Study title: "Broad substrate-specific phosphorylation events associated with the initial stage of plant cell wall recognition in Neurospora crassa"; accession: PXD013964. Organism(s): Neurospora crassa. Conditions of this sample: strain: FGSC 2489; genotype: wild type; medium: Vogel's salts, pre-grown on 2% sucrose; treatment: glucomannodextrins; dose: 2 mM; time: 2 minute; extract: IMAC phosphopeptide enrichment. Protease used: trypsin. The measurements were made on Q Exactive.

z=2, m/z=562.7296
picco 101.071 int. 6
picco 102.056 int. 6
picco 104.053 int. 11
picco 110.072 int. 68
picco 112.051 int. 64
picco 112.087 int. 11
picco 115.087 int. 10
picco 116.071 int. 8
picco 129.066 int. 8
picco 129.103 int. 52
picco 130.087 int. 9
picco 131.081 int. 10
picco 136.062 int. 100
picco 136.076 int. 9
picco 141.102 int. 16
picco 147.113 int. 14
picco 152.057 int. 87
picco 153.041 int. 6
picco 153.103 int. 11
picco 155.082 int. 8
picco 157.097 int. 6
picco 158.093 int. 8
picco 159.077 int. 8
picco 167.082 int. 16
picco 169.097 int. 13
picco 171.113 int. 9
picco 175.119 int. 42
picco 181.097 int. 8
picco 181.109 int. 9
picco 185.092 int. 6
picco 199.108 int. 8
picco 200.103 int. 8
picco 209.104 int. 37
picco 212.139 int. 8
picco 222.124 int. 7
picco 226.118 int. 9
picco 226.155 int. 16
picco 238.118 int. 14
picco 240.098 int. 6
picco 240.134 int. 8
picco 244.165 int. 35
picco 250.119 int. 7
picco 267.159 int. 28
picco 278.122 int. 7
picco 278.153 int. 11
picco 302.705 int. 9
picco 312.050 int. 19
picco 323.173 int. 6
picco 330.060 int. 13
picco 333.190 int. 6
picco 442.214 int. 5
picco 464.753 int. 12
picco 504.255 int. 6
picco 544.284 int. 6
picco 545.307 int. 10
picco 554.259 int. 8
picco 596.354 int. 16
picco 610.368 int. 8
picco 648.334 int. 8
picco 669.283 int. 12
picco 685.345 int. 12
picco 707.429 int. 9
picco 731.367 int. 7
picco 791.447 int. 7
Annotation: y1 = 147.11; y2 = 244.17; b2 = 209.10; y1-H2O = 129.10; y1-NH3 = 130.09; y2-H2O = 226.16; b3-H3PO4 = 278.12; a2 = 181.11; imm. H = 110.07
Ranking: {"HAS(ph)LGPGT(ph)PK": "high, 90%"}
Molecular formula: C42H71N13O19P2
Precursor mass error: -1.6 ppm
Bonds covered: 3 of 9
From protein: Chromatin modification-related protein (NCU02796, V5IQP9)
Residues: 251-260
Protein's organism: Neurospora crassa
Measured neutral mass: 1123.445 Da